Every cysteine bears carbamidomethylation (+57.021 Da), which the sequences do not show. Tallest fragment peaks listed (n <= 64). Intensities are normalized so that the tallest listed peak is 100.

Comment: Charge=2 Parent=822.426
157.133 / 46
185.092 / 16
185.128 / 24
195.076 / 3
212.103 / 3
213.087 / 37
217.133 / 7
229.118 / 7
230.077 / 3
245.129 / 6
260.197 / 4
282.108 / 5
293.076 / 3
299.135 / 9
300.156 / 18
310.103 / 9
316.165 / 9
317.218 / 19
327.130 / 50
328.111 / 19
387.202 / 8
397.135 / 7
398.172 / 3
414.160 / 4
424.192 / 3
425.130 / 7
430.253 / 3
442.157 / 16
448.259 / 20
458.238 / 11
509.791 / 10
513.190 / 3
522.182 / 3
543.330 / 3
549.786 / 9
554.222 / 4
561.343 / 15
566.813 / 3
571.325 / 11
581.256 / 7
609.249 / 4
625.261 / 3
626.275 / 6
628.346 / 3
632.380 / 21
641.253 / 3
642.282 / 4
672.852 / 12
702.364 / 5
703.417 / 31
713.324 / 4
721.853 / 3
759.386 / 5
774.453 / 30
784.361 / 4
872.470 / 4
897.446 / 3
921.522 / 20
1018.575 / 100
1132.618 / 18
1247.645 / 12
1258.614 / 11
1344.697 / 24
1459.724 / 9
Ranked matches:
1. AIDPDNPFAAALMGLK (0.99)
Modified residues: none | Theoretical neutral mass: 1642.8389 Da | Share of listed intensity explained: 83% | Bonds covered: 13 of 15 | Protein: Helicase, putative (SPO1417, Q5LTJ7) | Location: 941-956 | Order taken from the database: A1-I2, L15-K16
Annotation:
* 157.133 = a2
* 185.092 = int DP-28
* 185.128 = b2
* 212.103 = int NP
* 213.087 = int DP
* 217.133 = int PF-28
* 229.118 = int ID
* 230.077 = int DN
* 245.129 = int PF
* 260.197 = y2
* 300.156 = b3
* 316.165 = int PFA
* 317.218 = y3
* 327.130 = int PDN
* 328.111 = int DPD
* 387.202 = int PFAA
* 442.157 = int DPDN
* 448.259 = y4
* 458.238 = int PFAAA
* 509.791 = y10^2
* 561.343 = y5
* 566.813 = y11^2
* 571.325 = int PFAAAL
* 609.249 = b6-17
* 626.275 = b6
* 632.380 = y6
* 672.852 = y13^2
* 703.417 = y7
* 721.853 = y14-17^2
* 774.453 = y8
* 921.522 = y9
* 1018.575 = y10
* 1132.618 = y11
* 1247.645 = y12
* 1344.697 = y13
* 1459.724 = y14

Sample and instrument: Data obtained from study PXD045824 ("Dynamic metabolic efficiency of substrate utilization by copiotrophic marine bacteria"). The study covers Alteromonas macleodii and Ruegeria pomeroyi DSS-3. Sample conditions: strain: DSS-3; material: cells; medium: glucose + acetate. Proteins were subjected to digestion with trypsin. Source instrument: Orbitrap Fusion.